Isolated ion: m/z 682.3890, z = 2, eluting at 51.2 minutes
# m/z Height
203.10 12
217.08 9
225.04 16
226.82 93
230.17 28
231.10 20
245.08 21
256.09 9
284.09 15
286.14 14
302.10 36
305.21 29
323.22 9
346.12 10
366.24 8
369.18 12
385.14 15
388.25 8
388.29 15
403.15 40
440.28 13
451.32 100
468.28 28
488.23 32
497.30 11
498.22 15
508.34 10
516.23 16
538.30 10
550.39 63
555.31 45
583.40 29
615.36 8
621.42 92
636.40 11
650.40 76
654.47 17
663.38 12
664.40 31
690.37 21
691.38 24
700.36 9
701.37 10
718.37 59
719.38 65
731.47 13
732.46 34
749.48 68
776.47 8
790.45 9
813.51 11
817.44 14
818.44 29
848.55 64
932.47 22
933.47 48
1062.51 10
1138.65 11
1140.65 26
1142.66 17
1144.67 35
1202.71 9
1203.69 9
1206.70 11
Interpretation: TEDGIVQAVK[TMTpro] 0.99
Modified residues: a TMTpro tag on K10
Formula: C53[13C]7H103N13[15N]2O20
Precursor error: -3.3 ppm
Intensity explained: 41%
Bond coverage: 8 of 9
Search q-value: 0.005
Protein match: ABC-type dipeptide transport system, ATPase component (dppD, Q6MNM5)
Residues: 18-27
Order not fixed by the main ion series: T1-E2
Fragment annotation:
y1: 451.32
y2: 550.39
y3: 621.42
y4: 749.48
y5: 848.55
b2: 231.10
b3: 346.12
b4: 403.15
b5: 516.23
y4-H2O: 731.47
y4-NH3: 732.46
b4-H2O: 385.14
b5-H2O: 498.22
a2: 203.10
a5: 488.23
internal EDG-H2O: 284.09
internal DGI: 286.14
internal EDG: 302.10
tag ion: 305.21

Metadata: Peptides were produced with trypsin as the protease. The peptides were measured on Orbitrap Fusion Lumos.